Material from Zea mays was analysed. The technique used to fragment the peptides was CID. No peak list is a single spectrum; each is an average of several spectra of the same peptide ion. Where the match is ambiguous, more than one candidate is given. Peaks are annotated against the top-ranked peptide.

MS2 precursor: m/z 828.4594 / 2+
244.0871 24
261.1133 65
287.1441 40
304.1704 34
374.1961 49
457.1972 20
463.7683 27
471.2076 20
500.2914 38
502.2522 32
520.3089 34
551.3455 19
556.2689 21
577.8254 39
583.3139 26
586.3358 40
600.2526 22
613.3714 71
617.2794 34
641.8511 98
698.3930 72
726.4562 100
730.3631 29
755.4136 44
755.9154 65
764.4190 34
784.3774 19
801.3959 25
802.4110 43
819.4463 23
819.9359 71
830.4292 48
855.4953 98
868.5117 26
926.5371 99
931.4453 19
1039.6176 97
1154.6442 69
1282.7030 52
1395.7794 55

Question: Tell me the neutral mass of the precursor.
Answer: 1654.904 Da, which is the difference m/z − 1.00728 multiplied by 2.

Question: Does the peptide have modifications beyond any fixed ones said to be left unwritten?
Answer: Modifications to report: none.

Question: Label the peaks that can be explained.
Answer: {"261.1133": "y2 +NQ", "374.1961": "y3 +L", "502.2522": "y4 +Q", "617.2794": "y5 +D", "730.3631": "y6 +L", "801.3959": "y7 +A", "304.1704": "b2 +FR", "500.2914": "b4 +PV", "613.3714": "b5 +L", "726.4562": "b6 +L", "855.4953": "b7 +E", "926.5371": "b8 +A", "463.7683": "b8++", "1039.6176": "b9 +L", "520.3089": "b9++", "1154.6442": "b10 +D", "577.8254": "b10++", "1282.7030": "b11 +Q", "641.8511": "b11++", "1395.7794": "b12 +L", "698.3930": "b12++", "755.4136": "b13++ +N", "244.0871": "y2-NH3", "600.2526": "y5-NH3", "784.3774": "y7-NH3", "287.1441": "b2-NH3", "819.4463": "parent-H2O++", "819.9359": "parent-NH3++", "471.2076": "int(DQLN)", "755.9154": "b13++ iso1"}

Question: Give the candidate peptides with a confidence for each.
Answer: FRPVLLEALDQLNQ
Conf.: 99%

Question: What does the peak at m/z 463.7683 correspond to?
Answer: m/z: 463.7683 | Ion: b8++ | Description: the first 8 residues (FRPVLLEA), charge 2+

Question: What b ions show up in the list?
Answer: b2, b4, b5, b6, b7, b8, b9, b10, b11, b12 and b13.